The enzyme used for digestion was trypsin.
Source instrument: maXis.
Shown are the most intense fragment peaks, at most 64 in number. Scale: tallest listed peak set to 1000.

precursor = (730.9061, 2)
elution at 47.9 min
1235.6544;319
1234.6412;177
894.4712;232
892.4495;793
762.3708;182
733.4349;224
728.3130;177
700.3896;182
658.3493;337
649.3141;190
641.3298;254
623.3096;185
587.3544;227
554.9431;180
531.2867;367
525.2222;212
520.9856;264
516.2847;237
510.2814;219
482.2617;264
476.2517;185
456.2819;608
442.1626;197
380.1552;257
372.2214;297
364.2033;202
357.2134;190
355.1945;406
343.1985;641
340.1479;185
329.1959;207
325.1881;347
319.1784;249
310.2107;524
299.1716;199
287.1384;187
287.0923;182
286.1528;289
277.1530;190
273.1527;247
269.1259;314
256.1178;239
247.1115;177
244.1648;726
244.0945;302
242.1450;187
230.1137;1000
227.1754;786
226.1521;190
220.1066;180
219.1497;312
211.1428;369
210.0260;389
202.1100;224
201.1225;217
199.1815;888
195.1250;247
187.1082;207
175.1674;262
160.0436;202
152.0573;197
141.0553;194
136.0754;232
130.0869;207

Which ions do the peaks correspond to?
244.1648 y2, 372.2214 y3, 658.3493 y6, 892.4495 y8, 1234.6412 y11, 227.1754 b2, 456.2819 b4, 130.0869 y1-NH3, 226.1521 y2-H2O, 355.1945 y3-NH3, 641.3298 y6-NH3, 310.2107 b3-H2O, 199.1815 a2, 325.1881 internal-ITQ-H2O, 343.1985 internal-ITQ, 476.2517 internal-QLYA, 136.0754 Imm-Y

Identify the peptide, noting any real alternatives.
- IITQLYAQGTQPK (prob. 99%)

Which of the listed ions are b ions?
b2 and b4.

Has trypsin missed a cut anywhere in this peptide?
It has none.